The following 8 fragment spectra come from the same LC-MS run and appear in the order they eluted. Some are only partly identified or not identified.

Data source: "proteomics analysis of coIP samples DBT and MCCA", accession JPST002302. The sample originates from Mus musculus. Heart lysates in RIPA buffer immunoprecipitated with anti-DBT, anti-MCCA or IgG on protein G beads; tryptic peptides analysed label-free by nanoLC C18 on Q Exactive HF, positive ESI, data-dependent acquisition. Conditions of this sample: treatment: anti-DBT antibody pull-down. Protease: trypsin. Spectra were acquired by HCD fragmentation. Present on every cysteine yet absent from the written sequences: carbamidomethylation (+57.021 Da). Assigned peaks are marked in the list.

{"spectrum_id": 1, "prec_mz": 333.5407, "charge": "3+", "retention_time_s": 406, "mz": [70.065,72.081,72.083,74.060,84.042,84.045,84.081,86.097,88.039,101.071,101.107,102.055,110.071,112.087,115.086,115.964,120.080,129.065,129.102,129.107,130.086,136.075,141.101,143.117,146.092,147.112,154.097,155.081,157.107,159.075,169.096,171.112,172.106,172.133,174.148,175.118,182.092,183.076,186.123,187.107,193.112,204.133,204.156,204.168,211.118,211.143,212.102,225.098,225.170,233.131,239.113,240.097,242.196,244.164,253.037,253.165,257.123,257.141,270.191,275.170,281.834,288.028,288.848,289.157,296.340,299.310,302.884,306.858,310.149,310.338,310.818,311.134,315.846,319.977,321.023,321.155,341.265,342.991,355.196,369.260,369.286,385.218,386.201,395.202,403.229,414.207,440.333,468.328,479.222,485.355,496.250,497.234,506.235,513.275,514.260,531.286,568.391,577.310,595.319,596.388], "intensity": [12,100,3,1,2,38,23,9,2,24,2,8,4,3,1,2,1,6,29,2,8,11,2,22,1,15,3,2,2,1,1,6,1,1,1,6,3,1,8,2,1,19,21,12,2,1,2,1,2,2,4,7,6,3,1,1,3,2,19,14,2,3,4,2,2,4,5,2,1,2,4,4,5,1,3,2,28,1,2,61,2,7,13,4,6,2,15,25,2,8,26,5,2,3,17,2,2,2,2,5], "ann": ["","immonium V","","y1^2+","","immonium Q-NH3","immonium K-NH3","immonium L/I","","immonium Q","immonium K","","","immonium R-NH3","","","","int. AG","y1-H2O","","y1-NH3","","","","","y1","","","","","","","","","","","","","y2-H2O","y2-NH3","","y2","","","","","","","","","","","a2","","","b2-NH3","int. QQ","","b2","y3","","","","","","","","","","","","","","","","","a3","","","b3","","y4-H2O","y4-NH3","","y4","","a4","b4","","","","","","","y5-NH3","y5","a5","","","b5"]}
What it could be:
#1 RLVVQQAGK (0.99)

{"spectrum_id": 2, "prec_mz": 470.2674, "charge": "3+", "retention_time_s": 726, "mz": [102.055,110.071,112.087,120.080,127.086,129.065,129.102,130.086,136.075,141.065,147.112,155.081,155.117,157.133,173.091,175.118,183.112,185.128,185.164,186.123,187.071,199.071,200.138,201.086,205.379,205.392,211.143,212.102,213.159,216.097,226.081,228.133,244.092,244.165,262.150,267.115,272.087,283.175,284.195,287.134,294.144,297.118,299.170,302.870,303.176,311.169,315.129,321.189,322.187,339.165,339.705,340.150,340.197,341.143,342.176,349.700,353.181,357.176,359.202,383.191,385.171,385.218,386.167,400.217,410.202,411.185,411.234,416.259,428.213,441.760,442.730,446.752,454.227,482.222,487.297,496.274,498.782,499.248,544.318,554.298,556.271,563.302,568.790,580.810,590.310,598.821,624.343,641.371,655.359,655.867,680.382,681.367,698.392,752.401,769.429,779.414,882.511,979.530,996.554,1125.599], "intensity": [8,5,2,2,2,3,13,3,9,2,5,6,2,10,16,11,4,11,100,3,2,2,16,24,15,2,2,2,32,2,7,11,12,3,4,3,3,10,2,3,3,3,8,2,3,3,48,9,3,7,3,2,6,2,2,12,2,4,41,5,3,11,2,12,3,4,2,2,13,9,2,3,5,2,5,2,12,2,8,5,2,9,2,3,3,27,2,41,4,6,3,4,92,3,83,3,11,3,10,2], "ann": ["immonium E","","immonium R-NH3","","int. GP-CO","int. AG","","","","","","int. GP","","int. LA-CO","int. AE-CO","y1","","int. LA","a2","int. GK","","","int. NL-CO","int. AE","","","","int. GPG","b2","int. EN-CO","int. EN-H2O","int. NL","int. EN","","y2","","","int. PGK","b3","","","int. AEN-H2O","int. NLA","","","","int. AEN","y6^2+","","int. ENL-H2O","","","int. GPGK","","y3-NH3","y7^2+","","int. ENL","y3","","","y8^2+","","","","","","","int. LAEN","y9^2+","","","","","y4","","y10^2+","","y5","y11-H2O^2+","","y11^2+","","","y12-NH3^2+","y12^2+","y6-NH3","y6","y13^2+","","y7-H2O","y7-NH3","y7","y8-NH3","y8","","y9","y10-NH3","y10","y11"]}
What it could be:
#1 VLAENLAGPGKPSR (0.99)

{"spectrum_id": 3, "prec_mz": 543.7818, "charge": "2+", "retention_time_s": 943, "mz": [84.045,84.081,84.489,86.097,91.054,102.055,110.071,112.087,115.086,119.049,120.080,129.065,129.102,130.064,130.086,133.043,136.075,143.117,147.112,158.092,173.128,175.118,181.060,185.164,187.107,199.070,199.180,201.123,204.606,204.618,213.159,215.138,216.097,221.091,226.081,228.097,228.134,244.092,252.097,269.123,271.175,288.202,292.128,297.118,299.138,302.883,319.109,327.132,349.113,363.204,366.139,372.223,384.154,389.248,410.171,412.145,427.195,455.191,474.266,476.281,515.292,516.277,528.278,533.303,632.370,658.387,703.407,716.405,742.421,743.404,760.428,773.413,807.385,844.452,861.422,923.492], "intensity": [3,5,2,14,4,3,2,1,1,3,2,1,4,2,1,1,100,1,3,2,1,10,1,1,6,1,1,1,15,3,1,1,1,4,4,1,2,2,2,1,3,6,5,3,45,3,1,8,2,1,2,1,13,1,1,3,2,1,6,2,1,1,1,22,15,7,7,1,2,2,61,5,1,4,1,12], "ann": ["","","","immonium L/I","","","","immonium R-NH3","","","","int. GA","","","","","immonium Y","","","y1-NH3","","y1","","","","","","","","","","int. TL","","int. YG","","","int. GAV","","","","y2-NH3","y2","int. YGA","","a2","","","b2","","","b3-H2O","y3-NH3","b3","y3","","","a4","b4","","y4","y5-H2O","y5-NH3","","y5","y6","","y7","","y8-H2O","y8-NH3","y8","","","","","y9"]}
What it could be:
#1 YYGAVGSTLR (0.99)

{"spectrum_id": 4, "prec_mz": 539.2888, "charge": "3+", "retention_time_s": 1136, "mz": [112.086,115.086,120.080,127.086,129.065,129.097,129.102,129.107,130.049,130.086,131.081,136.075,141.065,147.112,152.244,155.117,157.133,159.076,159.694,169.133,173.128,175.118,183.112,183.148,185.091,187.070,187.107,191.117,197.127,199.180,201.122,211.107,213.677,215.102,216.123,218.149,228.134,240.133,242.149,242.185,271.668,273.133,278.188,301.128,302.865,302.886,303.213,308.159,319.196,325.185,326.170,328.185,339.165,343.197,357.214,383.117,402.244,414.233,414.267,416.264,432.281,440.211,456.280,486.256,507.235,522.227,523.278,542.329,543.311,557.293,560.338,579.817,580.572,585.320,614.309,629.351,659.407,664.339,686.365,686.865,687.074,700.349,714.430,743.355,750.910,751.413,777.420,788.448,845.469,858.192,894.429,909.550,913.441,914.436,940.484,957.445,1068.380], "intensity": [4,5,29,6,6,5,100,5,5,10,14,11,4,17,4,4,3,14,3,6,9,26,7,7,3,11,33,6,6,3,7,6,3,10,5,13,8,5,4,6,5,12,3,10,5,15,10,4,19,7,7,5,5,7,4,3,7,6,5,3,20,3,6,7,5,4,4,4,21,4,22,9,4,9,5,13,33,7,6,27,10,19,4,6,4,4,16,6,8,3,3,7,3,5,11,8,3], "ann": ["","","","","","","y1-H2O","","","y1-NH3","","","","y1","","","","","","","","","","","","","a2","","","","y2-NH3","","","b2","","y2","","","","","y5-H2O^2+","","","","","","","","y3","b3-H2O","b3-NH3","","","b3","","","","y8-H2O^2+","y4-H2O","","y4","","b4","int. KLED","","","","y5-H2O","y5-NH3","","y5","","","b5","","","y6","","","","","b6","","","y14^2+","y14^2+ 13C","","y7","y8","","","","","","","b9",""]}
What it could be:
#1 DVKLEDAGEVQLTAK (0.99)

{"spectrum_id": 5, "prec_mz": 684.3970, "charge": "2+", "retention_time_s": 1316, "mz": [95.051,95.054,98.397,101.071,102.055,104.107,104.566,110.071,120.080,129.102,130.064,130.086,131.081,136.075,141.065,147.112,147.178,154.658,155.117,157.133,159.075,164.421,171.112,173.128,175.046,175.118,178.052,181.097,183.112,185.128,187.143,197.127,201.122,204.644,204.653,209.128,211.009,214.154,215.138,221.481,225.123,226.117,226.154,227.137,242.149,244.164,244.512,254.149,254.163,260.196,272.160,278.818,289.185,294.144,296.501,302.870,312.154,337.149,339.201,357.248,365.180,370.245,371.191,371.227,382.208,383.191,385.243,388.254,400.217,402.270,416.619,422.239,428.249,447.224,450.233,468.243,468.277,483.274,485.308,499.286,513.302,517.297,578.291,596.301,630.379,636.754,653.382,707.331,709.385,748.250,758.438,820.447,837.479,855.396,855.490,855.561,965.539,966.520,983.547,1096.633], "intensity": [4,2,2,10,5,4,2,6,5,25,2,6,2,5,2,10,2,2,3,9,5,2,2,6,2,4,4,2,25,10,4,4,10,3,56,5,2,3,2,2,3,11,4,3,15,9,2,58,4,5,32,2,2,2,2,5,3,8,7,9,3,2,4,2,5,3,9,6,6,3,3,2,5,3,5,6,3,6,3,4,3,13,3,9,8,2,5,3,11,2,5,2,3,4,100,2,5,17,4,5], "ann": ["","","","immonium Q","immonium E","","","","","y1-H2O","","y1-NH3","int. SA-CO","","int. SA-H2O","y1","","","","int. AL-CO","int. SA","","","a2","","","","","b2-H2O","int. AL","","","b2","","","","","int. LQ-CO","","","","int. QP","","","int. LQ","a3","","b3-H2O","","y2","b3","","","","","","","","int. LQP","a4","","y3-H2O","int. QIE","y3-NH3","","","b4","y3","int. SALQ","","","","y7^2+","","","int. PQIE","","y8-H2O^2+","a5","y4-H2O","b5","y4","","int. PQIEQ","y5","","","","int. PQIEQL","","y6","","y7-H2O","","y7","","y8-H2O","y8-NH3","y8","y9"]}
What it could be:
#1 LSALQPQIEQLK (0.99)

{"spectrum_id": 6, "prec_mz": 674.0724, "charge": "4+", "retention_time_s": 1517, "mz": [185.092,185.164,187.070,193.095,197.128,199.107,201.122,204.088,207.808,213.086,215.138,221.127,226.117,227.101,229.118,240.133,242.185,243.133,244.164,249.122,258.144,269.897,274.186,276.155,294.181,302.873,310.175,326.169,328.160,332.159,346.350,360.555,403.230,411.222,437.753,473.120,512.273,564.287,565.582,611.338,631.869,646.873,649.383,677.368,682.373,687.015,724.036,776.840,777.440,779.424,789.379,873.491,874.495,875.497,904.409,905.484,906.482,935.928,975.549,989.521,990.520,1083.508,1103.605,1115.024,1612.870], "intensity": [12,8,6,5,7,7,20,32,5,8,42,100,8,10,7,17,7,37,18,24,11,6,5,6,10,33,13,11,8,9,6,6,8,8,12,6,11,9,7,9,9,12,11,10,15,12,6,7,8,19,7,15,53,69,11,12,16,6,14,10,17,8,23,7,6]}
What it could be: no reliable match

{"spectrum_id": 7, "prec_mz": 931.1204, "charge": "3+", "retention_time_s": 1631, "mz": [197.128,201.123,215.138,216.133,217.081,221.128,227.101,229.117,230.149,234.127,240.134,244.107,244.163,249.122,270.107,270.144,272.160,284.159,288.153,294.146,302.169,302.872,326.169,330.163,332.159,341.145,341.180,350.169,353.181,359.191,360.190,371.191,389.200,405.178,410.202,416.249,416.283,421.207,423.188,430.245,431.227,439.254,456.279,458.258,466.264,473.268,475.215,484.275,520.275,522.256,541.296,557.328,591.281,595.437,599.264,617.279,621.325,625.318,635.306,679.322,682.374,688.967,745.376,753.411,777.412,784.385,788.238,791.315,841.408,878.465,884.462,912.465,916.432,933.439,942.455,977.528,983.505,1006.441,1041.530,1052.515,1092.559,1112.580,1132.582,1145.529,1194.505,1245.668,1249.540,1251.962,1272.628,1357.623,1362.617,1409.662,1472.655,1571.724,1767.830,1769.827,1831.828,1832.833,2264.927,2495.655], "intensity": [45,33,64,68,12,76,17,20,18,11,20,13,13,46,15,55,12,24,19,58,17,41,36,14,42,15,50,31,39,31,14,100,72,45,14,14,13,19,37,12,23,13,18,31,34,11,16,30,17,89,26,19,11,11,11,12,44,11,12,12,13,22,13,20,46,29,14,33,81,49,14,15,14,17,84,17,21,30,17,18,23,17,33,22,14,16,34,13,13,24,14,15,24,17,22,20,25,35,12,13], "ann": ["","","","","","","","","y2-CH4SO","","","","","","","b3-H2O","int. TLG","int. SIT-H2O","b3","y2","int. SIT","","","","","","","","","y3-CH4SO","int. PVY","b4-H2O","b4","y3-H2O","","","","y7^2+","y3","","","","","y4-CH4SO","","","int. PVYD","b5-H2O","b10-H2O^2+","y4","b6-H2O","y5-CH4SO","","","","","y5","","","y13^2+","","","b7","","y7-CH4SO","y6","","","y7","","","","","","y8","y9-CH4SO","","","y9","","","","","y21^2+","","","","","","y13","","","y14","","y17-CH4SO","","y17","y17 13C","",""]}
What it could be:
#1 SSITLGWSKPVYDGGSDVTGYVVEM[Oxidation]K (0.99)

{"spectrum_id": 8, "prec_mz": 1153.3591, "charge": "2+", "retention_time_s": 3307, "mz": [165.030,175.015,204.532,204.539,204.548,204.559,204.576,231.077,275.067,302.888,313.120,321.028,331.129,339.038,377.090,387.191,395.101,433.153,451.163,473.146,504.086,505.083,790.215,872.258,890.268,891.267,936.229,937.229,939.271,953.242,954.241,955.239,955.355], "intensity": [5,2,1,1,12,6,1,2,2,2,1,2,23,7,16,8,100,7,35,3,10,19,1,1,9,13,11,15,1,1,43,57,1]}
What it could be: no reliable match